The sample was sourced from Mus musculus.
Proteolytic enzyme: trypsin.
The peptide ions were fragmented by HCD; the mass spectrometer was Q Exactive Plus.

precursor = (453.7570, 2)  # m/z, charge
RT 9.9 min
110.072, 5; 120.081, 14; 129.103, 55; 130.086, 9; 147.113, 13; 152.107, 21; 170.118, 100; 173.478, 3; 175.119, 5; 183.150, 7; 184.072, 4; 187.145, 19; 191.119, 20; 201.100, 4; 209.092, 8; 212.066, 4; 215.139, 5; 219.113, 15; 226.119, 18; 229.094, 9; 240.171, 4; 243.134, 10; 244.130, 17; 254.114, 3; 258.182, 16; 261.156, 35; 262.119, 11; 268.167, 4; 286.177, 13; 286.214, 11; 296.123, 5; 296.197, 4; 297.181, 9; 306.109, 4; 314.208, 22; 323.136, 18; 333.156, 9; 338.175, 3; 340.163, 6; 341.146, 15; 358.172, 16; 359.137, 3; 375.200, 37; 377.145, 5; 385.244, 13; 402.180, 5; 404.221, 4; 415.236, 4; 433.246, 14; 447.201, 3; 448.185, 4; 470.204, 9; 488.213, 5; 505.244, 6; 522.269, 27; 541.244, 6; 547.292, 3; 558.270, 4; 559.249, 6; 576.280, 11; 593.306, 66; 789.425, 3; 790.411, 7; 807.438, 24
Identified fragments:
147.113,y1 +K
261.156,y2 +N
375.200,y3 +N
522.269,y4 +F
593.306,y5 +A
807.438,y6 +K(+86.04)
404.221,y6(2+)
314.208,b2 +VK(+86.04)
385.244,b3 +A
129.103,y1-H2O
130.086,y1-NH3
244.130,y2-NH3
358.172,y3-NH3
505.244,y4-NH3
576.280,y5-NH3
790.411,y6-NH3
296.197,b2-H2O
297.181,b2-NH3
286.214,a2
191.119,AF-CO internal
201.100,NN-CO internal
219.113,AF internal
229.094,NN internal
258.182,K(+86.04)A-CO internal
262.119,FN internal
286.177,K(+86.04)A internal
333.156,AFN internal
433.246,K(+86.04)AF internal
447.201,AFNN internal
547.292,K(+86.04)AFN internal
120.081,immonium F
Likeliest peptide: VK(+86.04)AFNNK
Reliability: 0.90
Modifications: hydroxyisobutyrylation on K2 | Molecular formula: C41H67N11O12 | Monoisotopic mass: 905.4971 Da | Error: +2.6 ppm | Explained intensity: 61% | Backbone bonds with an ion: 6 of 6 | Taxon: Mus musculus | Precursor neutral mass: 905.499 Da